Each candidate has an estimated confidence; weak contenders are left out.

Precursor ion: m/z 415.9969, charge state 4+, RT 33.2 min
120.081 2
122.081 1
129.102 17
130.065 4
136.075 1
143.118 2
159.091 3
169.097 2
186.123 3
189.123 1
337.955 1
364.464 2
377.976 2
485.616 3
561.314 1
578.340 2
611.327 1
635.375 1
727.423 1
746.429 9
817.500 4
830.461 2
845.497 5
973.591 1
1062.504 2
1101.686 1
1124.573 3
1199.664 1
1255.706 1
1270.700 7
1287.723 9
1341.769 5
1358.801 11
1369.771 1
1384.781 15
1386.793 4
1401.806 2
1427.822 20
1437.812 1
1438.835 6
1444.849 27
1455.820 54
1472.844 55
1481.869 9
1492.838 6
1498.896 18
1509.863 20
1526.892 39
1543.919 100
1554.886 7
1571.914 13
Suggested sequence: GKKRFEVKKWNAVA (prob. 99%)
Modified residues: none
Calculated mass: 1659.9573 Da
Error: +0.7 ppm
Share of listed intensity explained: 60%
Ion assignments: [(189.123, "y2"), (186.123, "b2"), (746.429, "b6"), (845.497, "b7"), (973.591, "b8"), (1101.686, "b9"), (1401.806, "b11"), (1472.844, "b12"), (1571.914, "b13"), (169.097, "b2-NH3"), (635.375, "b10-H2O 2+"), (1384.781, "b11-NH3"), (1455.820, "b12-NH3"), (1554.886, "b13-NH3"), (817.500, "a7"), (1444.849, "a12"), (1543.919, "a13"), (561.314, "internal KRFE"), (120.081, "imm F"), (159.091, "imm W")]

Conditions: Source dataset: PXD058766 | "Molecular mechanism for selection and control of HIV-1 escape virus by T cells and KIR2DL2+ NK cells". The study covers Homo sapiens and Human immunodeficiency virus 1. Experimental condition: strain: CD4.221-C*12:02; material: B lymphoblastoid cells; treatment: HIV-1 NL4-3 infection; genotype: virus wild type; time: 3 days post infection; extract: HLA class I peptides (W6/32 immunoprecipitation); fraction: odd fraction pool. No protease digestion was performed before the peptides were measured. Data acquired on Q Exactive HF.